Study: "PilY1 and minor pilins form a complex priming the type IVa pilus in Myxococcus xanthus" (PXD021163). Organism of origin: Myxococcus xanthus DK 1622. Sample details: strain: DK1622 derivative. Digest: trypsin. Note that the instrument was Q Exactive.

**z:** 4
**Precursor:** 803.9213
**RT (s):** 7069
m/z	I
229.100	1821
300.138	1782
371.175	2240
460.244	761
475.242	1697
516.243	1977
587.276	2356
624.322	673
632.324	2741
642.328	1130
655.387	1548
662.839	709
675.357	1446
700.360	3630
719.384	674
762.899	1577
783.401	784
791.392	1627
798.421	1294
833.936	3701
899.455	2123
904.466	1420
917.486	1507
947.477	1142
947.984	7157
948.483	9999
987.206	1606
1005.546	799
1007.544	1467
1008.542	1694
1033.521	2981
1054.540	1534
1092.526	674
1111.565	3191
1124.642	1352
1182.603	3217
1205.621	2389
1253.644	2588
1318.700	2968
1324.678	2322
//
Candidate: MKVGFIGLGNMGLPMAASLAAAGHELTVWNR
Reliability: 99%
Precursor error: +3.2 ppm
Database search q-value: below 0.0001
Protein match: 3-hydroxyisobutyrate dehydrogenase family protein (MXAN_4748, Q1D363)
Residues: 1-31
Organism: Myxococcus xanthus
Precursor neutral mass: 3211.656 Da
Stretches of unproven order: M1-G12, E25-L26, T27-V28, W29-R31
Explained peaks: 475.242 -> y3, 675.357 -> y5, 917.486 -> y7, 1054.540 -> y8, 1111.565 -> y9, 1182.603 -> y10, 1253.644 -> y11, 1324.678 -> y12, 662.839 -> y12++, 719.384 -> y13++, 762.899 -> y14++, 798.421 -> y15++, 833.936 -> y16++, 899.455 -> y17++, 947.984 -> y18++, 632.324 -> y18+++, 1205.621 -> b12, 1318.700 -> b13, 229.100 -> int(PM), 300.138 -> int(PMA), 371.175 -> int(PMAA), 948.483 -> y18++ 13C